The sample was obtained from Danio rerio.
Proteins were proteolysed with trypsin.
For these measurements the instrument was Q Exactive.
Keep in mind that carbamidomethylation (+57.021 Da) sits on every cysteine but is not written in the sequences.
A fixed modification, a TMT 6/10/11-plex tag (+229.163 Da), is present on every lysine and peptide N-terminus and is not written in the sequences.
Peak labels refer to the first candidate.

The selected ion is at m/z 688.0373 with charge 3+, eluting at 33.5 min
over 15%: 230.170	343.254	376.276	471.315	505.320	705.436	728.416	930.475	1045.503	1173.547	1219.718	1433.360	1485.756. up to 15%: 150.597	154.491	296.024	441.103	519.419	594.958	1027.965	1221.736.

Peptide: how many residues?
14 amino acid residues.

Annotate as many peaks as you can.
230.170 cleaved tag, 343.254 b1+, 376.276 y1+, 471.315 b2+, 505.320 y2+, 705.436 y4+, 728.416 b4+, 930.475 b6+, 1045.503 b7+

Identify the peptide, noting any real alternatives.
LQQESDDQIASLEK, 99%

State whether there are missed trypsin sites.
No missed sites.

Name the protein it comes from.
Uncharacterized protein si:ch211-14a17.10 isoform X1 (si:ch211-14a17.10, A0AC58HQF3), residues 898 to 911.

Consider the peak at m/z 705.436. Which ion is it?
The ion at m/z 705.436 is y4+, corresponding to the last 4 residues (SLEK), charge 1+.